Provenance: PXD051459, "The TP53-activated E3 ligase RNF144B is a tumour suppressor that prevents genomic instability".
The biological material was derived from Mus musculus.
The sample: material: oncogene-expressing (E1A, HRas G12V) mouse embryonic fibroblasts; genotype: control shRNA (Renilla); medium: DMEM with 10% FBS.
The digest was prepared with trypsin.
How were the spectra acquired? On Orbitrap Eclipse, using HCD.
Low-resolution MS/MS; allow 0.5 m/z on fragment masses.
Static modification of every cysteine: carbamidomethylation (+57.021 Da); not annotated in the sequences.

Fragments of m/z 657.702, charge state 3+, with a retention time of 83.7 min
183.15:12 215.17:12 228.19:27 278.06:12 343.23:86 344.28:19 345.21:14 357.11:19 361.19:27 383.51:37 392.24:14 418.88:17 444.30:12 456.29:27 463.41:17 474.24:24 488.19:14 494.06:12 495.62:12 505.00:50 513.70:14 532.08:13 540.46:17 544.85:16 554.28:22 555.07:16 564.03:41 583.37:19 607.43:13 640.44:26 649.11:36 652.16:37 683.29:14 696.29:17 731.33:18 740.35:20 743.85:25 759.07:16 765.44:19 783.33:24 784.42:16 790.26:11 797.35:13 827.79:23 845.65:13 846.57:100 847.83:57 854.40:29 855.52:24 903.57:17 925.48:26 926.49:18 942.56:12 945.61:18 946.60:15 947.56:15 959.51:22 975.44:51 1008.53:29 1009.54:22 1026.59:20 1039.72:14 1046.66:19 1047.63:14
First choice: RPEAELSAATVYNLLPVK 0.99
Formula: C89H147N23O27 | Backbone bonds with an ion: 9 of 17 | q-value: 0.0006 | Protein: Alpha-2-macroglobulin (A2M, Q7SIH1) | Precursor neutral mass: 1970.084 Da | Cleavage: one end was not made by the enzyme
What each peak is: 846.57 y7, 343.23 y3, 505.00 b10-H2O++, 1008.53 b10-H2O, 854.40 b8, 456.29 y4, 925.48 b9, 783.33 b7, 1009.54 b10-H2O M+1, 1026.59 b10, 583.37 b5, 1046.66 y9, 926.49 b9 M+1, 945.61 y8, 463.41 b9++, 696.29 b6, 784.42 b7 M+1, 513.70 b10++, 392.24 b7++, 1047.63 y9 M+1